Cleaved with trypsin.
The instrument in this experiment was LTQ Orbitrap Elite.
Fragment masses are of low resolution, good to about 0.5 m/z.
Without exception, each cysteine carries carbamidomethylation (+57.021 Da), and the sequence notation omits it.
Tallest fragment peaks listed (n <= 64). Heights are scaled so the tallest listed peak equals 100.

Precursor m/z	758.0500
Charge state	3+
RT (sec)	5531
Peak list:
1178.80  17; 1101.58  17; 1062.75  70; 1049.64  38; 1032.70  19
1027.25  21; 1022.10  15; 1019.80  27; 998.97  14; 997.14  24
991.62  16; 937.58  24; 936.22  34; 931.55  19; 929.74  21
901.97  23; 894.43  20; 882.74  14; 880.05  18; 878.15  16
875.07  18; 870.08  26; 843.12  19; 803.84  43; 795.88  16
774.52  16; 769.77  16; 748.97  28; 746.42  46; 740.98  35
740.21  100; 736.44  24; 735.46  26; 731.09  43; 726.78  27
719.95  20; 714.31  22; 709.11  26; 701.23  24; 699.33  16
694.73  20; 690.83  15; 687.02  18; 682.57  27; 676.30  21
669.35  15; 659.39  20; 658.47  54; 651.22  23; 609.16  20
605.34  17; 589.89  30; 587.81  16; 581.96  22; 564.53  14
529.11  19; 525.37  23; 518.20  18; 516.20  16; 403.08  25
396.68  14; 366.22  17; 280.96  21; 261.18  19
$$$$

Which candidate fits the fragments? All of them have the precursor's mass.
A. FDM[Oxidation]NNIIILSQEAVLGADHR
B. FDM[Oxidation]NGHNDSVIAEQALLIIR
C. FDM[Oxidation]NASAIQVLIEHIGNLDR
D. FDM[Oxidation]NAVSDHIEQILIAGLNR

Best fit: C

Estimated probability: 95%
Interpreted peaks: y19++ = 1062.75, b19++ = 1049.64, y3 = 403.08, y16++ = 875.07, y14++ = 795.88, y6-H2O = 669.35